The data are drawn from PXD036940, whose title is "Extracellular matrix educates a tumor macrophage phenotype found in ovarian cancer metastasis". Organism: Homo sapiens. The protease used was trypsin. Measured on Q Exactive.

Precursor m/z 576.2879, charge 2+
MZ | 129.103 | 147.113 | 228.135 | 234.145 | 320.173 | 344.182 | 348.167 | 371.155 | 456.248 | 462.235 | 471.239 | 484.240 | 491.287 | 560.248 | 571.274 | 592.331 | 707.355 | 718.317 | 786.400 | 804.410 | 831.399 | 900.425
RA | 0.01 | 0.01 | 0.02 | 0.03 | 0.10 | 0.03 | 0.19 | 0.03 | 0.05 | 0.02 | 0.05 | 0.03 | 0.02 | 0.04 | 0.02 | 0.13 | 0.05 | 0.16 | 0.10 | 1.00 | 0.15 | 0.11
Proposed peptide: [Gln->pyro-Glu]-QVHPDTGISSK (near certain, 99%)
Backbone bonds with an ion: 9 of 10
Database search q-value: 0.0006
Precursor neutral mass: 1150.561 Da
Ions assigned:
129.103: y1-H2O
147.113: y1
234.145: y2
320.173: a3
348.167: b3
371.155: int. PDTG
462.235: y9-H2O 2+
471.239: y9 2+
484.240: int. PDTGI
491.287: y5
560.248: b5
571.274: int. PDTGIS
592.331: y6
707.355: y7
718.317: b7
786.400: y8-H2O
804.410: y8
831.399: b8
900.425: b9-H2O